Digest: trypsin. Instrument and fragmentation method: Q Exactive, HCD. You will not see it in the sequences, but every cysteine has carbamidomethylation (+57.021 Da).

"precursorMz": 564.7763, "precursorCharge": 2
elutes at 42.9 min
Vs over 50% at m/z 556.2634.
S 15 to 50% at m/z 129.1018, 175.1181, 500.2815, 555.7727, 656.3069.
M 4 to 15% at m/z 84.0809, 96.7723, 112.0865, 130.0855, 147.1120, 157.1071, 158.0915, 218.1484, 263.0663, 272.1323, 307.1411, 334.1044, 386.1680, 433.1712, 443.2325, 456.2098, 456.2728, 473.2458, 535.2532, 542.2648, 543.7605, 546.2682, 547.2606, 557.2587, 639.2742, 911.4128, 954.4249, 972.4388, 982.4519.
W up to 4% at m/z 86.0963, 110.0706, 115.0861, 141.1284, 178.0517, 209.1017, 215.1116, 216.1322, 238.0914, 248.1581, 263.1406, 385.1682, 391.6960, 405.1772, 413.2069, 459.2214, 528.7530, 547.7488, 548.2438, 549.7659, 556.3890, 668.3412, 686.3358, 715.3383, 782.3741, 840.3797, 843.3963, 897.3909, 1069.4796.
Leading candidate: REQQNPSGGR (confidence 99%)
Theoretical neutral mass: 1127.5432 Da; Mass error: -4.5 ppm; Intensity explained: 52%; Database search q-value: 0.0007; Neutral mass: 1127.538 Da; Order not fixed by the main ion series: P6-S7
Explained peaks: 556.26 parent-NH3^2, 555.77 parent-H2O^2, 175.12 y1, 656.31 b5, 972.44 y9, 456.21 y5-NH3, 112.09 imm(R-NH3), 473.25 y5, 954.42 b9, 157.11 y1-H2O, 542.26 b4, 639.27 b5-NH3, 158.09 y1-NH3, 272.13 y3-NH3, 840.38 b7, 215.11 y2-NH3, 843.40 y8, 897.39 b8, 715.34 y7, 413.21 y8-H2O^2